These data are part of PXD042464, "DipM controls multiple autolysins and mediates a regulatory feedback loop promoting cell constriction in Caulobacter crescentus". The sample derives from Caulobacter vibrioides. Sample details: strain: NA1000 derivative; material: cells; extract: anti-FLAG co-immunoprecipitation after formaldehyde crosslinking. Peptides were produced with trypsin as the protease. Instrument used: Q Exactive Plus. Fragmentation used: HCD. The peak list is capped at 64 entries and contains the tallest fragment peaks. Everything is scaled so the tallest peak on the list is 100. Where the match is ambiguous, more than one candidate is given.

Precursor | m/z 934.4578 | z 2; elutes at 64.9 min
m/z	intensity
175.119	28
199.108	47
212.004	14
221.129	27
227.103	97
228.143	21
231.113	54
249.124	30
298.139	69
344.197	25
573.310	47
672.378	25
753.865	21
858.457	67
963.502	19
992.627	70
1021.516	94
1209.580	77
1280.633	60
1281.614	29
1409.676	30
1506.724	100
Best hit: FTLPEAGMYWVNANVR
ID confidence: 0.99
PTMs: none | Chemical formula: C86H126N22O23S | Calculated mass: 1866.9087 Da | Precursor mass error: -4.1 ppm | Intensity explained: 85% | Bond coverage: 10 of 15 | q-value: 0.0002 | Protein match: DUF4198 domain-containing protein (CCNA_03157, A0A0H3CE32) | Location: 236-251 | Protein's organism: Caulobacter vibrioides | Specificity: one end was not made by the enzyme | Stretches of unproven order: F1-T2, P4-E5, G7-M8, A13-V15
Explained peaks:
175.119	28	y1
199.108	47	internal PE-CO
212.004	14	none
221.129	27	a2
227.103	97	internal PE
228.143	21	none
231.113	54	b2-H2O
249.124	30	b2
298.139	69	internal PEA
344.197	25	b3-H2O
573.310	47	y5
672.378	25	y6
753.865	21	y13²⁺
858.457	67	y7
963.502	19	none
992.627	70	none
1021.516	94	y8
1209.580	77	y10
1280.633	60	y11
1281.614	29	none
1409.676	30	b12
1506.724	100	y13